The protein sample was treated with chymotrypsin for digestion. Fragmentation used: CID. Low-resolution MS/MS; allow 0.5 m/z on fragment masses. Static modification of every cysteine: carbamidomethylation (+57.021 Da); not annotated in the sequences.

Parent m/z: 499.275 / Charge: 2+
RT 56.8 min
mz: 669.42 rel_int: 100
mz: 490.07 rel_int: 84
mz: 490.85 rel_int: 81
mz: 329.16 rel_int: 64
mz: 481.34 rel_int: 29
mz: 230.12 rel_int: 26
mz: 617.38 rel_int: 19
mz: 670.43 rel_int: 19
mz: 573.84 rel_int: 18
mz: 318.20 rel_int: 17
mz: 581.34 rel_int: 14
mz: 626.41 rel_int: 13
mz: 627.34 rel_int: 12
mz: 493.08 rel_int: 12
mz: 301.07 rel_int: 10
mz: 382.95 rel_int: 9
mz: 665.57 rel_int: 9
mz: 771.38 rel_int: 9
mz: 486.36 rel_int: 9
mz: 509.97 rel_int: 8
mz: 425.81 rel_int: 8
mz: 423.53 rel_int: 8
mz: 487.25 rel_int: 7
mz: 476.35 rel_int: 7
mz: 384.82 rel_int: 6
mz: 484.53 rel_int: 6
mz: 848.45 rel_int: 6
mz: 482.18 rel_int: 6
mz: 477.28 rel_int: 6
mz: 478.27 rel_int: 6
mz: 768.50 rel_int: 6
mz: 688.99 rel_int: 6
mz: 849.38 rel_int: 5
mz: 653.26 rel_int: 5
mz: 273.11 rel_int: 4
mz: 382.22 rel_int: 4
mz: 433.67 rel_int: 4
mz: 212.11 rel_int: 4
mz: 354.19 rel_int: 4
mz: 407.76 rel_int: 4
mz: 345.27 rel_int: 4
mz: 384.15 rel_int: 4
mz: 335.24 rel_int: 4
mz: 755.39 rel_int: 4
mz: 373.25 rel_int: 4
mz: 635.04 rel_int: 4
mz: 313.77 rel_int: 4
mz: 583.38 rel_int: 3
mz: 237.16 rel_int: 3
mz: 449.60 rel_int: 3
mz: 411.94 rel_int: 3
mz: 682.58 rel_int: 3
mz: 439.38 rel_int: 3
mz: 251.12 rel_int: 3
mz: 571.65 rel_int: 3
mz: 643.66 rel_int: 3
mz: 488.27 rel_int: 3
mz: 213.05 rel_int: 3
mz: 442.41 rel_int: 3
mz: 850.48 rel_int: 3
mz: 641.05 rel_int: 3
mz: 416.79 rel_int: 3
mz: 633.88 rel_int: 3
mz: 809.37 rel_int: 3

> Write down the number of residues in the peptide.
The peptide has 9 residues.

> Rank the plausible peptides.
DNVPNLRGL (confident)

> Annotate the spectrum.
- 212.11: b_2-H2O
- 230.12: b_2
- 301.07: a_3
- 329.16: b_3
- 345.27: y_3
- 490.07: precursor-H2O^2
- 653.26: b_6
- 669.42: y_6
- 670.43: y_6 isotope
- 768.50: y_7
- 809.37: b_7
- 848.45: b_8-H2O

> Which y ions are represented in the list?
y3, y6 and y7.